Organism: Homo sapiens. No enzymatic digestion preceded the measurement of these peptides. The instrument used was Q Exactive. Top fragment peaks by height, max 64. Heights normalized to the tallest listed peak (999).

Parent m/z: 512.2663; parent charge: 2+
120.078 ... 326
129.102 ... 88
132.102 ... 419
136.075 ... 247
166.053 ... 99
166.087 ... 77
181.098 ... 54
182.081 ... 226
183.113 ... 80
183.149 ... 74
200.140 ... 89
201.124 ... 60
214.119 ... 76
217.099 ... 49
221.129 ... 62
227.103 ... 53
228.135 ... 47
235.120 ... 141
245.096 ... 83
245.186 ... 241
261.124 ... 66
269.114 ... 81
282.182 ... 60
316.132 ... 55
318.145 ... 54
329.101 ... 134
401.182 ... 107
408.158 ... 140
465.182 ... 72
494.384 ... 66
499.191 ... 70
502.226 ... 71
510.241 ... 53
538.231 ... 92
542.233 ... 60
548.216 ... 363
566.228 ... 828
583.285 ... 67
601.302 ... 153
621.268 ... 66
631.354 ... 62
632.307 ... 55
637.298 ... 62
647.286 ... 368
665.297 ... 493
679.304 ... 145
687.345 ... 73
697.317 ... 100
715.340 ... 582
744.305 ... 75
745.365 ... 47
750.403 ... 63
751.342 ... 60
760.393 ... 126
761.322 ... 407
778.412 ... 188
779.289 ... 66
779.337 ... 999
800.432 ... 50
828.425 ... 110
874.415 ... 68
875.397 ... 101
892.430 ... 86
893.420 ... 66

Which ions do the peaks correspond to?
132.10: y_1
245.19: y_2
245.10: b_2
408.16: b_3
465.18: b_4
566.23: b_5
665.30: b_6
779.34: b_7
892.43: b_8
181.10: b_2-CH4SO
401.18: b_4-CH4SO
502.23: b_5-CH4SO
548.22: b_5-H2O
601.30: b_6-CH4SO
647.29: b_6-H2O
715.34: b_7-CH4SO
761.32: b_7-H2O
828.43: b_8-CH4SO
874.42: b_8-H2O
875.40: b_8-NH3
217.10: a_2
538.23: a_5
637.30: a_6
751.34: a_7
183.11: internal TV-H2O
200.14: internal NL-CO
201.12: internal TV
214.12: internal VN
228.14: internal NL
261.12: internal PY
318.15: internal PYG
632.31: internal PYGTVN
136.08: imm. Y

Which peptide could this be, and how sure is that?
M(ox)PYGTVNLL
Match confidence: 98%

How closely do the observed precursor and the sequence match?
Against the calculated m/z of 512.2626, the error is +7.2 ppm.

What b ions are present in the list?
b2, b3, b4, b5, b6, b7 and b8.

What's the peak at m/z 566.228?
The peak at m/z 566.228 is b_5: the first 5 residues (MPYGT), charge 1+.